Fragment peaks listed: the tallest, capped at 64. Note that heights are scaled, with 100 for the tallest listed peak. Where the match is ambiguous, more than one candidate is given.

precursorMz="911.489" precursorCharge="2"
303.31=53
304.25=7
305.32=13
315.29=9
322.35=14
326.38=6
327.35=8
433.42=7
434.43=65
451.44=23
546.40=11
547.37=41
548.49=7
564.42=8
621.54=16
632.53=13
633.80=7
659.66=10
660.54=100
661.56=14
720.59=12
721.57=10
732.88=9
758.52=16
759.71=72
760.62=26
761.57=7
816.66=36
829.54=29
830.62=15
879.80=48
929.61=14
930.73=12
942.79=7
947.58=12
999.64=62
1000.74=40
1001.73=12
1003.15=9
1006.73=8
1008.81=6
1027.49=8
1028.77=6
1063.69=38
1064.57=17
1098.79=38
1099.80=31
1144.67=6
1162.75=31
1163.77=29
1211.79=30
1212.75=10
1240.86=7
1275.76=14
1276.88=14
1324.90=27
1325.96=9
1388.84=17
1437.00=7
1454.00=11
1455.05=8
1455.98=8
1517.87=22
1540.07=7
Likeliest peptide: (itraq8)-ELLVGLAM(ox)ENEAGR
Match probability: 99%
Modifications: an iTRAQ 8-plex tag on the N-terminus and oxidation on M8
Elemental formula: C70[13C]7H132N21[15N]O26S
Monoisotopic mass: 1820.9609 Da
Explained intensity: 48%
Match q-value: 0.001
Protein match: Activator of HSP90 ATPase homolog 2 (Ahsa2, A0A8I6ACS3)
Location: 79-92
Order not fixed by the main ion series: A7-E9, N10-E11, A12-R14
Assignments: 303.31 -> y3; 434.43 -> b1; 546.40 -> y5; 547.37 -> b2; 548.49 -> b2 iso1; 632.53 -> a3; 660.54 -> b3; 661.56 -> b3 iso1; 759.71 -> b4; 760.62 -> b4 iso1; 816.66 -> b5; 929.61 -> b6; 1006.73 -> y9; 1063.69 -> y10; 1064.57 -> y10 iso1; 1144.67 -> y11-18; 1162.75 -> y11; 1163.77 -> y11 iso1; 1275.76 -> y12; 1276.88 -> b9; 1388.84 -> y13

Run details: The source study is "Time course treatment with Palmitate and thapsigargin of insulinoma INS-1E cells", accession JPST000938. Material from Rattus rattus was analysed. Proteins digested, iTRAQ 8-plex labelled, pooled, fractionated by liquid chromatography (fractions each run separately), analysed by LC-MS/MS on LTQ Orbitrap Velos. The protein sample was treated with trypsin for digestion. MS2 spectra: CID, acquired on LTQ Orbitrap Velos. Fragments were measured at unit resolution, so match them within 0.5 m/z.